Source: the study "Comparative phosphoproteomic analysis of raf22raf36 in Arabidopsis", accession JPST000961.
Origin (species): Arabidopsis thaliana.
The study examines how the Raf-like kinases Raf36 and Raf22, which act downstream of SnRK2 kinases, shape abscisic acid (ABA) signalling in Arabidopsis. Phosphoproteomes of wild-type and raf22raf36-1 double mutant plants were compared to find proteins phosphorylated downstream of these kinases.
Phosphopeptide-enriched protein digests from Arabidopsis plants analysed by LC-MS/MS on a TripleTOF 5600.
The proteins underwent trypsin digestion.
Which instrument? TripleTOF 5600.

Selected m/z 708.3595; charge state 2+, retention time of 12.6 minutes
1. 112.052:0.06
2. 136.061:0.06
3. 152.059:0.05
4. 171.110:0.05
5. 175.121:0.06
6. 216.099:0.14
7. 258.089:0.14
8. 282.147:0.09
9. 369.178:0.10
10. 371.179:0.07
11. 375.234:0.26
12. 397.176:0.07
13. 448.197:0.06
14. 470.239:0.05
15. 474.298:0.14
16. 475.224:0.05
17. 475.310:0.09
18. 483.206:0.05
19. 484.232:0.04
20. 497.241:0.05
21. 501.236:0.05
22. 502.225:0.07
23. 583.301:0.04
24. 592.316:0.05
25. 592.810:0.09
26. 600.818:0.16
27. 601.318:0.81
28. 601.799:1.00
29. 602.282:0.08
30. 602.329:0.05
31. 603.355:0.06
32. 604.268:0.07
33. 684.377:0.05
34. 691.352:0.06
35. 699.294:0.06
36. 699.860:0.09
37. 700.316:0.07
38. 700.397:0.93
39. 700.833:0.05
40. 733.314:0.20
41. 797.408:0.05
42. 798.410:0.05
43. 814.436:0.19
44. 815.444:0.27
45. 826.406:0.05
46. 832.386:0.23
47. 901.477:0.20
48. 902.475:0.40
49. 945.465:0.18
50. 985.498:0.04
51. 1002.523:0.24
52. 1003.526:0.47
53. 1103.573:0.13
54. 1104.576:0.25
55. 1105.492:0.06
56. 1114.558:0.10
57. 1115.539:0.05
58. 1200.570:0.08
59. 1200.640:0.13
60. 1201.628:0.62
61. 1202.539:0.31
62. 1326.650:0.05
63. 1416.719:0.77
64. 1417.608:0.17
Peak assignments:
- y1 +R, 175.121
- y3 +SI, 375.234
- y4 +V, 474.298
- y5 +E, 603.355
- y6 +P, 700.397
- y7 +N, 814.436
- y8 +S, 901.477
- y9 +T, 1002.523
- y10 +T, 1103.573
- y11 +P, 1200.640
- y11++, 600.818
- b2 +TN, 216.099
- b6, 602.282
- y7-NH3, 797.408
- y9-NH3, 985.498
- b4-NH3, 397.176
- b5-H2O, 497.241
- b7-NH3, 699.294
- p-NH3++, 699.860
Candidate sequences:
* TNPTTSNPEVSIR (99%)
Molecular formula: C58H98N18O23 | Calculated monoisotopic mass: 1414.7052 Da | Precursor mass error: -0.5 ppm | Protein: ATP synthase subunit beta, chloroplastic (atpB, P19366) | Protein positions: 3-15